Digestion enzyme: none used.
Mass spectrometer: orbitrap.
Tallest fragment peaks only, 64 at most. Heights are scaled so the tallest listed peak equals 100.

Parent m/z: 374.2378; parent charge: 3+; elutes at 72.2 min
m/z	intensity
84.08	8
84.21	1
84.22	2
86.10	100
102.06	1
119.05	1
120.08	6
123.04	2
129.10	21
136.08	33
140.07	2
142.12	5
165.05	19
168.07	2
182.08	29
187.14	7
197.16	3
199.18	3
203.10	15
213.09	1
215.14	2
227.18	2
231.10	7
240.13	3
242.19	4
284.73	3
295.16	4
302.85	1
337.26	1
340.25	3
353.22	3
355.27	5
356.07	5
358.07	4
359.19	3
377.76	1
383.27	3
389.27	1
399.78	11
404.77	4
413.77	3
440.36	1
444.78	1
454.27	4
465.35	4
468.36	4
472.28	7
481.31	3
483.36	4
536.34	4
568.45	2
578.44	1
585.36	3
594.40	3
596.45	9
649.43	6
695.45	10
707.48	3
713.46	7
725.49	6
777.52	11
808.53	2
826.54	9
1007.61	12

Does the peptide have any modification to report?
Nope.

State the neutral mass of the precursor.
The m/z less the proton mass (1.00728), all multiplied by 3, is 1119.692 Da.

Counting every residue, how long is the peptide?
The peptide is 9 residues long.

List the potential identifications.
LTEKLKLLY (almost certain, 99%)

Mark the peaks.
  182.08 y_1+
  295.16 y_2+
  536.34 y_4+
  649.43 y_5+
  777.52 y_6+
  389.27 y_6++
  1007.61 y_8+
  215.14 b_2+
  472.28 b_4+
  585.36 b_5+
  713.46 b_6+
  826.54 b_7+
  413.77 b_7++
  444.78 y_7-H2O++
  454.27 b_4-H2O+
  695.45 b_6-H2O+
  808.53 b_7-H2O+
  404.77 b_7-H2O++
  187.14 a_2+
  199.18 int(LL-CO)
  203.10 int(TE-CO)
  213.09 int(TE-H2O)
  227.18 int(LL)
  231.10 int(TE)
  242.19 int(KL)
  355.27 int(LKL)
  359.19 int(TEK)
  468.36 int(LKLL)
  483.36 int(KLKL)
  84.08 immonium K-NH3
  86.10 immonium L/I
  102.06 immonium E
  136.08 immonium Y

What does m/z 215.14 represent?
You are looking at b_2+ at m/z 215.14, which corresponds to the first 2 residues (LT), charge 1+.